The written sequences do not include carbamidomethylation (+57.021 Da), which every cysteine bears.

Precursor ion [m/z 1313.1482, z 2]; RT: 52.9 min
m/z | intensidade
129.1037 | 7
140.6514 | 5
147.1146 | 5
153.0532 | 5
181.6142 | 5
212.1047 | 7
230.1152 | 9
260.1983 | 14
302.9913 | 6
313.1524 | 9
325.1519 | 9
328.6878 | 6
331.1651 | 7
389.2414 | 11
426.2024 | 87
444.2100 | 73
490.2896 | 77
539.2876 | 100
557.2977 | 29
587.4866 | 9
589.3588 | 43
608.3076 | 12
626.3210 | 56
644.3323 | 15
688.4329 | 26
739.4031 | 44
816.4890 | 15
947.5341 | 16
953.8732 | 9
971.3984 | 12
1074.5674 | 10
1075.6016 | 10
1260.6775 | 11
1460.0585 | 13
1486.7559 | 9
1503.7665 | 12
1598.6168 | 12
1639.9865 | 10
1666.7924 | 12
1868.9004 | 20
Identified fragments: y1 +K 147.1146 | y2 +L 260.1983 | y3 +E 389.2414 | y4 +T 490.2896 | y5 +V 589.3588 | y6 +V 688.4329 | y7 +Q 816.4890 | y8 +M 947.5341 | y9 +Q 1075.6016 | y11 +GQ 1260.6775 | y13 +QD 1503.7665 | y14 +Y 1666.7924 | y16 +DS 1868.9004 | b4 444.2100 | b5 +L 557.2977 | b6 +S 644.3323 | y1-H2O 129.1037 | y13-NH3 1486.7559 | b3-H2O 325.1519 | b4-H2O 426.2024 | b5-H2O 539.2876 | b6-H2O 626.3210 | b7-H2O 739.4031 | int. TQ-H2O 212.1047 | int. TQ 230.1152 | int. TQT-H2O 313.1524 | int. TQT 331.1651
Peptide call: (+42.01)-ATQTLSIDSYQDGQQMQVVTELK
Certainty: almost certain, 99%
Other contenders: none
PTMs: acetylation on the N-terminus
Formula: C111H181N29O42S
Monoisotopic mass: 2624.2640 Da
Mass error: +6.8 ppm
Intensity explained: 87%
Cleavages seen: 16 of 22
Protein: Homeobox protein PKNOX1 (PKNOX1, P55347)
Residues: 3-25
Measured neutral mass: 2624.282 Da
Residues whose order the peaks leave open: A1-T4, D8-S9, Q11-D12, G13-Q14

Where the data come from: The sample derives from Homo sapiens. Fragmentation was carried out by HCD.